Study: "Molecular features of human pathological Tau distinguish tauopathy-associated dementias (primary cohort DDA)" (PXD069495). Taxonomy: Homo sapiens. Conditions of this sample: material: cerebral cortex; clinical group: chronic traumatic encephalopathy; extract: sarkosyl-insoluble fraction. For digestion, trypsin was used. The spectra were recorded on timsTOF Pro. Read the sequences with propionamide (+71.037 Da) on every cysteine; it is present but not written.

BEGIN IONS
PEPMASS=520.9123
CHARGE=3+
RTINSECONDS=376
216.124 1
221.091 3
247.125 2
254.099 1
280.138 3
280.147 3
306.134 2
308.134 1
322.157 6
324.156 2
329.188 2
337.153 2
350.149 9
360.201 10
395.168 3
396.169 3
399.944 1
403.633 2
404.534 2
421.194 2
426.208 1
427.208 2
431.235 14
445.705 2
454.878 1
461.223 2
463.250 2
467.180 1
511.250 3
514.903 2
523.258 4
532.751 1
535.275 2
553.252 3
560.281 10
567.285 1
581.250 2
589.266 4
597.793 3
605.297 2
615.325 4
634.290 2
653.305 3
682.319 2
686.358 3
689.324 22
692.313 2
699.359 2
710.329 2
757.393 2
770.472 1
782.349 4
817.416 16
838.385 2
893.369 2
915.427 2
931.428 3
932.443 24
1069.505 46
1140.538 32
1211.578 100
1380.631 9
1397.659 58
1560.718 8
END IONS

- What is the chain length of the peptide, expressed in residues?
  Residue count: 13.

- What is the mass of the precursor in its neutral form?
  Taking the proton mass 1.00728 off the m/z and then multiplying by 3 gives 1559.715 Da.

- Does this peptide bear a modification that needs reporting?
  No, there is none to report.

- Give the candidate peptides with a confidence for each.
  1) YWAAHDKEEAANR (very strong, 99%)

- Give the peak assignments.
  1211.58 (y11) | 1397.66 (y12) | 1069.51 (y9) | 1140.54 (y10) | 932.44 (y8) | 689.32 (y6) | 817.42 (y7) | 431.24 (y4) | 560.28 (y5) | 360.20 (y3) | 350.15 (b2) | 1380.63 (y12-NH3) | 1560.72 (p) | 322.16 (a2) | 395.17 (internal AAHD) | 421.19 (b3) | 915.43 (y8-NH3) | 514.90 (p-H2O^3) | 404.53 (y11^3) | 216.12 (y4^2)